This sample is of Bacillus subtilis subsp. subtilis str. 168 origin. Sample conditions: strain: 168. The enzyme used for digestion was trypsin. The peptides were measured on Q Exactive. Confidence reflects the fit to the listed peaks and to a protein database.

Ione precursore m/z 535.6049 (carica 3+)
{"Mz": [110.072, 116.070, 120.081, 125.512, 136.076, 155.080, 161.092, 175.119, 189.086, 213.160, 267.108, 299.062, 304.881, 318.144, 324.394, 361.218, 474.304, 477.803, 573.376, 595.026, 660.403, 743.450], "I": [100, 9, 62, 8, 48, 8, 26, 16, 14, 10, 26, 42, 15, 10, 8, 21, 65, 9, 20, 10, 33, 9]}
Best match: TSFLDYAM(ox)SVIVSR 90%
Mods: oxidation on M8; Monoisotopic mass: 1603.7916 Da; Precursor error: +0.8 ppm; Intensity explained: 57%; From protein: DNA gyrase subunit A (gyrA, P05653); Residues: 20-33; Residues whose order the peaks leave open: T1-S2, F3-M8, V12-S13
Peak annotations: 120.081 [imm(F)]; 136.076 [imm(Y)]; 161.092 [a(2)+]; 175.119 [y(1)+]; 189.086 [b(2)+]; 213.160 [internal VI]; 318.144 [b(3)-H2O+]; 361.218 [y(3)+]; 474.304 [y(4)+]; 573.376 [y(5)+]; 660.403 [y(6)+]